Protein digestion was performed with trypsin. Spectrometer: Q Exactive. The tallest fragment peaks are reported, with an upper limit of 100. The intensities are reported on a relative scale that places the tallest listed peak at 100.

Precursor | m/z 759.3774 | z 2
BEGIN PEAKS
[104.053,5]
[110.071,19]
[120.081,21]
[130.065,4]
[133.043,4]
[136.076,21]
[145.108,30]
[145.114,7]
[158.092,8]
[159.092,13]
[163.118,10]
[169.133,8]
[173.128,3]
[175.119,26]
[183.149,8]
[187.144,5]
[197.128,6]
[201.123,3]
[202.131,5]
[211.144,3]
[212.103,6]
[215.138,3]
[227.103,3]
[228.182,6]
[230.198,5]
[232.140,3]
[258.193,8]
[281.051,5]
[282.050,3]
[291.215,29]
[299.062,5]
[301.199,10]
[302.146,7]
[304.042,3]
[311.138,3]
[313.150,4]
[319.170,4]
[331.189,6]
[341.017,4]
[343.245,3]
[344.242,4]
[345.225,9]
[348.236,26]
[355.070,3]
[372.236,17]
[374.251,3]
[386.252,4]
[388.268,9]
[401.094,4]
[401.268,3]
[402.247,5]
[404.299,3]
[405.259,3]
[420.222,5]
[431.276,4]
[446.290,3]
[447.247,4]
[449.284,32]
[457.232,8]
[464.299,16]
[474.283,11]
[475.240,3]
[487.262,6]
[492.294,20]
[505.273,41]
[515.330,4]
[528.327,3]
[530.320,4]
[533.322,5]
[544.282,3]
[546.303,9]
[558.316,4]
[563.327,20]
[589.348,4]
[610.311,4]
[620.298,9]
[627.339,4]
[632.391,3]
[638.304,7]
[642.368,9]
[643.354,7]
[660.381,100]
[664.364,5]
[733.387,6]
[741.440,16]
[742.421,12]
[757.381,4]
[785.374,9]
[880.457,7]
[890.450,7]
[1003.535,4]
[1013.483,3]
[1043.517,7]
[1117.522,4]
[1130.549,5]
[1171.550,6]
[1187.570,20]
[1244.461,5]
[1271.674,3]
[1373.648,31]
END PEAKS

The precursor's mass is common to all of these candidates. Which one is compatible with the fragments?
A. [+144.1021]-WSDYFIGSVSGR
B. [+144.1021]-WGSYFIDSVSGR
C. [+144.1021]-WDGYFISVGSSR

Chosen: B ([+144.1021]-WGSYFIDSVSGR). Matching the b and y ions to the spectrum gives 7 for A, 15 for B and 5 for C.

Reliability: 99%
Explained peaks: y1 = 175.12, y2 = 232.14, y3 = 319.17, y5 = 505.27, y6 = 620.30, y7 = 733.39, y8 = 880.46, y9 = 1043.52, y10 = 1130.55, y11 = 1187.57, b1 = 331.19, b3 = 475.24, b4 = 638.30, b5 = 785.37, b7 = 1013.48, y1-NH3 = 158.09, y3-NH3 = 302.15, y5-H2O = 487.26, b3-H2O = 457.23, a3 = 447.25, a4 = 610.31, a5 = 757.38, F immonium = 120.08, Y immonium = 136.08, W immonium = 159.09, whole tag = 145.11